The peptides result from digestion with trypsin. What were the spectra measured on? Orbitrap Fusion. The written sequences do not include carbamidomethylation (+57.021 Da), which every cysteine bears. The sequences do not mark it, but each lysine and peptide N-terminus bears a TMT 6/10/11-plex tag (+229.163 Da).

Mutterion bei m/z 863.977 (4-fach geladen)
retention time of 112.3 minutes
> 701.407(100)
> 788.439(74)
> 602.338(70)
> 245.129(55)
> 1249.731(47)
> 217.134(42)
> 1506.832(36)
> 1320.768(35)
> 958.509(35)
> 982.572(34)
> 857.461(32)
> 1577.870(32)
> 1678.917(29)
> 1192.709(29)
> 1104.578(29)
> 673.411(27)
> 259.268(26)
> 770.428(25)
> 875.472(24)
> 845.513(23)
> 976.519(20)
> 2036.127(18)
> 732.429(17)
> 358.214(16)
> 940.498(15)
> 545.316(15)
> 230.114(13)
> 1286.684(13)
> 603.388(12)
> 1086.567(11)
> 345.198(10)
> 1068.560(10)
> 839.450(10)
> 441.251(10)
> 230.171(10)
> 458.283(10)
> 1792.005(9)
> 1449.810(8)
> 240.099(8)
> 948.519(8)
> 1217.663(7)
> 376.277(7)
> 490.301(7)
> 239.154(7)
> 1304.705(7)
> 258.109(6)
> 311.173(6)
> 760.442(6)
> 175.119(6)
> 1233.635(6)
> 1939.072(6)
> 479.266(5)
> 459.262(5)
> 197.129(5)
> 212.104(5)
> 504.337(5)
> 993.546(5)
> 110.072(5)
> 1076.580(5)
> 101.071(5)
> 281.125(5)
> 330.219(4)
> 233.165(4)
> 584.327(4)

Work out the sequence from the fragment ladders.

Precursor: m/z 863.977; charge: 4+; neutral mass: 3451.879 Da.

y series, read from the C-terminus, starting from water plus a proton (19.018):
y1 175.119: +156.101 = R
y(n) 490.301: +315.182 = residues left unassigned
y(n) 603.388: +113.087 = L/I
y(n) 732.429: +129.041 = E
y(n) 845.513: +113.084 = L/I
y(n) 982.572: +137.059 = H
y(n) 1192.709: +210.137 = a gap that could be L/I + P
y(n) 1249.731: +57.022 = G
y(n) 1320.768: +71.037 = A
y(n) 1449.810: +129.042 = E
y(n) 1506.832: +57.022 = G
y(n) 1577.870: +71.038 = A
y(n) 1678.917: +101.047 = T
y(n) 1792.005: +113.088 = L/I
y(n) 1939.072: +147.067 = F
y(n) 2036.127: +97.055 = P
What is left from the last y ion to MH+: 1416.76 = residues left unassigned

From a start of one proton (1.007), the b ions read from the N-terminal end:
b1 345.198: +344.191 = D with the terminal +229.16
b2 458.283: +113.085 = L/I
b3 545.316: +87.033 = S
b4 602.338: +57.022 = G
b5 701.407: +99.069 = V
b6 788.439: +87.032 = S
b7 875.472: +87.033 = S
b8 976.519: +101.047 = T
b9 1104.578: +128.059 = Q
b10 1217.663: +113.085 = L/I
b11 1304.705: +87.042 = S

Across the two ladders, b 1304.705 to the complement of y 2036.127: 113.06 = L/I

So far the sequence reads DLSGVSSTQLSLPFLTAGEAG{210.137}HLEL{315.182}R, with masses in place of the unread parts. Any L could be I.

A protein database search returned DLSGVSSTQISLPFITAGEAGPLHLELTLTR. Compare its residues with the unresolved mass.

The gap of 210.137 is PL, calculated 210.137.
The gap of 315.182 is TLT, calculated 315.179.
The peptide's calculated mass is 3451.877 Da.

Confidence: 0.99
Fragment assignments: {"175.119": "y1", "490.301": "y4", "603.388": "y5", "732.429": "y6", "845.513": "y7", "982.572": "y8", "1192.709": "y10", "1249.731": "y11", "1320.768": "y12", "1449.810": "y13", "1506.832": "y14", "1577.870": "y15", "1678.917": "y16", "1792.005": "y17", "1939.072": "y18", "2036.127": "y19", "345.198": "b1", "458.283": "b2", "545.316": "b3", "602.338": "b4", "701.407": "b5", "788.439": "b6", "875.472": "b7", "976.519": "b8", "1104.578": "b9", "1217.663": "b10", "1304.705": "b11", "584.327": "b4-H2O", "770.428": "b6-H2O", "857.461": "b7-H2O", "958.509": "b8-H2O", "1086.567": "b9-H2O", "1286.684": "b11-H2O", "673.411": "a5", "760.442": "a6", "948.519": "a8", "1076.580": "a9", "212.104": "internal TQ-H2O", "217.134": "internal PF-CO", "230.114": "internal TQ", "240.099": "internal AGE-H2O", "245.129": "internal PF", "258.109": "internal AGE", "358.214": "internal LPF", "459.262": "internal PFIT", "101.071": "imm. Q", "110.072": "imm. H", "230.171": "cleaved tag"}